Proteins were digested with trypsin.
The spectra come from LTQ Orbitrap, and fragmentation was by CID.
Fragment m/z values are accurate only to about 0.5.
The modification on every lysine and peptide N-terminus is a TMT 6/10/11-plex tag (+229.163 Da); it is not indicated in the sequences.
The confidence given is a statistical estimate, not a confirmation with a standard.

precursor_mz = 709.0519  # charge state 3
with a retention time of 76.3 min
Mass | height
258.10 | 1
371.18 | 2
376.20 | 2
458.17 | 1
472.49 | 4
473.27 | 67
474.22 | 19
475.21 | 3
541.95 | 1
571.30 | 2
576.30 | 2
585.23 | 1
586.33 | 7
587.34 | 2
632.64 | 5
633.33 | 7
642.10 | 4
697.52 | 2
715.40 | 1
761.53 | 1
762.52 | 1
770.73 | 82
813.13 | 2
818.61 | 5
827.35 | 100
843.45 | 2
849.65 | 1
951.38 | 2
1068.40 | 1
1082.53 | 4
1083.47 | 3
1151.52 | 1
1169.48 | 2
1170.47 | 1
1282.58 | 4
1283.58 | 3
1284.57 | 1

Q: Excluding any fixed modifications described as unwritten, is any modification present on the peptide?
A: The answer is no.

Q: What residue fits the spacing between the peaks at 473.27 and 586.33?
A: Between the peaks lies a gap of 113.06, matching leucine or isoleucine (L/I), for which the residue mass is 113.08.

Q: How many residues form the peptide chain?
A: 14 residues.

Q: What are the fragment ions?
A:
y1	376.20
y2	473.27
b8-H2O(2+)	576.30
y3	586.33
y3+i	587.34
b9-H2O(2+)	632.64
b9(2+)	642.10
y4	715.40
b11(2+)	770.73
b12(2+)	827.35
y5	843.45
b6	951.38
b7	1082.53
b7+i	1083.47
b8	1169.48
b8+i	1170.47
b9	1282.58
b9+i	1283.58

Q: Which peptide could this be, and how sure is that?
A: MLSENFMSLQEIPK [99%]

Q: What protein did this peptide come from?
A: DNA-directed RNA polymerase III subunit RPC3 (POLR3C, Q9BUI4), residues 398 to 411.

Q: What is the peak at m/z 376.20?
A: The ion at m/z 376.20 is y1, corresponding to the last residue (K), charge 1+.